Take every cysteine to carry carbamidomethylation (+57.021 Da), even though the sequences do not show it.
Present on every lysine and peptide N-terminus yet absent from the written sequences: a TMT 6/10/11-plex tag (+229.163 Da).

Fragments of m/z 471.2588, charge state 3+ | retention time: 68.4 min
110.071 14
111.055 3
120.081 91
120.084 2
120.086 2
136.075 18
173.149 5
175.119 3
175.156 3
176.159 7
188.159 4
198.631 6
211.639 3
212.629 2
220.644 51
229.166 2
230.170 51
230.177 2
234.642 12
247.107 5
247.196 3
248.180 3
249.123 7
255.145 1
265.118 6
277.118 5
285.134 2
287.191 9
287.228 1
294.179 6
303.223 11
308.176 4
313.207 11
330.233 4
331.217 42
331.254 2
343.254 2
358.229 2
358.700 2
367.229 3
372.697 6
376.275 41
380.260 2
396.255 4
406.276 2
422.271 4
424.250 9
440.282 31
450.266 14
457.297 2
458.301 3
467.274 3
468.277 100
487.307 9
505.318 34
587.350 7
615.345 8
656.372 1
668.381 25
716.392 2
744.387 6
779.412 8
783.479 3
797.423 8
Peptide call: THFEYEK
Confidence in the match: 0.99
Lower-ranked matches: none
PTMs: only the fixed ones | Molecular formula: C60[13C]8H100N12[15N]2O18 | Calculated monoisotopic mass: 1410.7549 Da | Error: -0.2 ppm | Intensity explained: 75% | Bond coverage: 6 of 6 | Order not fixed by the main ion series: none
Fragment matches: 376.275 -> y1, 505.318 -> y2, 668.381 -> y3, 797.423 -> y4, 331.217 -> b1, 468.277 -> b2, 234.642 -> b2^2, 615.345 -> b3, 308.176 -> b3^2, 744.387 -> b4, 372.697 -> b4^2, 487.307 -> y2-H2O, 779.412 -> y4-H2O, 450.266 -> b2-H2O, 303.223 -> a1, 440.282 -> a2, 587.350 -> a3, 716.392 -> a4, 249.123 -> FE-CO internal, 277.118 -> FE internal, 285.134 -> HF internal, 110.071 -> imm(H), 120.081 -> imm(F), 136.075 -> imm(Y), 230.170 -> tag ion

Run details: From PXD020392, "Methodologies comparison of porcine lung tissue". The sample material stems from Sus scrofa domesticus. Lung proteins extracted by boiling in SDS/NP-40 lysis buffer, BCA and in-gel quantitation, TMT 11-plex labelling, peptide fractionation, Orbitrap LC-MS with MS2, SPS-MS3 or RTS-MS3 acquisition. Recorded for this sample: material: lung tissue; tmt mix: control and hydrogen sulfide inhalation lung samples; fraction: fraction 4. Protease: trypsin. The peptide ions were fragmented by HCD; the mass spectrometer was Orbitrap Fusion Lumos.